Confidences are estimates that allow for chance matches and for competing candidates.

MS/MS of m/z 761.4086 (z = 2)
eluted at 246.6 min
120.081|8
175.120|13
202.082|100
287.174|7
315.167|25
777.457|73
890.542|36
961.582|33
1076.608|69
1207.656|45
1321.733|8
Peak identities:
ion	m/z
y1 +R	175.120
y7	777.457
y8 +I	890.542
y9 +A	961.582
y10 +D	1076.608
y11 +M	1207.656
b2 +SN	202.082
b3 +L	315.167
a3	287.174
imm F	120.081
Top candidate: SNLMDAISFVLGVR
P(correct): 99%
Also possible: none
Chemical formula: C67H112N18O20S
Error: +0.4 ppm
Share of listed intensity explained: 98%
Backbone bonds with an ion: 7 of 13
Measured neutral mass: 1520.803 Da

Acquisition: Proteolysis: trypsin. Instrument: Q Exactive.